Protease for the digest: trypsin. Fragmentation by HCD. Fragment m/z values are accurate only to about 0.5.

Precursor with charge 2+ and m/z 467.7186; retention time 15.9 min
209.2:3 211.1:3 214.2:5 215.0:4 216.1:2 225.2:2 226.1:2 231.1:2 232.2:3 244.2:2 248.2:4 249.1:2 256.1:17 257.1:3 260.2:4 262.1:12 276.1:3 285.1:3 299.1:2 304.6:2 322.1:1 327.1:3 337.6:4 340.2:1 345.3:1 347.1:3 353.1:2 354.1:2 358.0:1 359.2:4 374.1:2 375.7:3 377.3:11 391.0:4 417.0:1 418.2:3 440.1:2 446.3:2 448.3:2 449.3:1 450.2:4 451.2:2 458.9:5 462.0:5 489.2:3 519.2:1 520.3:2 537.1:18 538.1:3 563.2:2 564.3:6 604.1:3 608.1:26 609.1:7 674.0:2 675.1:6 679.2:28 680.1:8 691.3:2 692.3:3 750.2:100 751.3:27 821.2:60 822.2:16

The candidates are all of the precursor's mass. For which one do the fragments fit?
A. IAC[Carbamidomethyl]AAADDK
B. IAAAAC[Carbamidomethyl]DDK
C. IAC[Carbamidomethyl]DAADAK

IAAAAC[Carbamidomethyl]DDK, choice B.

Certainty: near certain
Labelled peaks: 262.1 y2 | 537.1 y4 | 608.1 y5 | 679.2 y6 | 750.2 y7 | 821.2 y8 | 256.1 b3 | 327.1 b4 | 538.1 y4 iso1 | 609.1 y5 iso1 | 680.1 y6 iso1 | 751.3 y7 iso1 | 822.2 y8 iso1